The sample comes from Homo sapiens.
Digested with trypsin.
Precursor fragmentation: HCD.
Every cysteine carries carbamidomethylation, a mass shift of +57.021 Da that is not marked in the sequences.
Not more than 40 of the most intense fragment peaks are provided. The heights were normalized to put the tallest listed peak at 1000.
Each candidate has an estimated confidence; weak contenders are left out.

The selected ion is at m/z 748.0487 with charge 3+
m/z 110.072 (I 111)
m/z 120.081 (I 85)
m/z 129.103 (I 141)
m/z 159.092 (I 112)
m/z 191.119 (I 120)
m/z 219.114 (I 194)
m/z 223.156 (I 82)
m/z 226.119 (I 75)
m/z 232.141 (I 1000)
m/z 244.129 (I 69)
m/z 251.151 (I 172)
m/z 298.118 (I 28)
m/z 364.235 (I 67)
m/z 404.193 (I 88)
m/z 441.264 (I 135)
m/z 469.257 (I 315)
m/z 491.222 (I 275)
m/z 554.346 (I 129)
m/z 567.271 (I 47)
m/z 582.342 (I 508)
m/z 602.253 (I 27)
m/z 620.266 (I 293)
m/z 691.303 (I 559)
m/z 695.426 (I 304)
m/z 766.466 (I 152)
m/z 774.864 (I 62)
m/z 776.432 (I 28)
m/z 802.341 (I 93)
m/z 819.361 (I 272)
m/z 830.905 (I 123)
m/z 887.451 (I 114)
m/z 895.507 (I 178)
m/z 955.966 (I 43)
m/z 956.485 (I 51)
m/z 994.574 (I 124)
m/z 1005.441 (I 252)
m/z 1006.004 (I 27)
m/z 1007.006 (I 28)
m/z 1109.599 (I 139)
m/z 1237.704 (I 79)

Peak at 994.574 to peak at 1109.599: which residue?
The distance between the peaks is 115.025, which fits the residue mass of aspartate (D), 115.027.

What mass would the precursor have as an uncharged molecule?
2241.124 Da, i.e. (m/z − 1.00728) × 3.

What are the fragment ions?
  232.141 y2 +GR
  404.193 y4 +GD
  491.222 y5 +S
  620.266 y6 +E
  691.303 y7 +A
  819.361 y8 +Q
  1005.441 y9 +W
  567.271 y10(2+) +K
  830.905 y15(2+)
  887.451 y16(2+) +L
  955.966 y17(2+) +H
  219.114 b2 +AF
  469.257 b4 +LH
  582.342 b5 +L
  695.426 b6 +L
  766.466 b7 +A
  895.507 b8 +E
  994.574 b9 +V
  1109.599 b10 +D
  1237.704 b11 +K
  1006.004 b18(2+)
  602.253 y6-H2O
  802.341 y8-NH3
  191.119 a2
  441.264 a4
  554.346 a5
  223.156 int(LH-CO)
  244.129 int(DK)
  251.151 int(LH)
  364.235 int(LHL)
  110.072 immonium H
  120.081 immonium F
  159.092 immonium W

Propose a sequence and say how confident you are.
AFLHLLAEVDKWQAESGDGR [0.99]

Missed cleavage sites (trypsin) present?
1 in total, after K11.

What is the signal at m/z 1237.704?
You are looking at b11 at m/z 1237.704, which corresponds to the first 11 residues (AFLHLLAEVDK), charge 1+.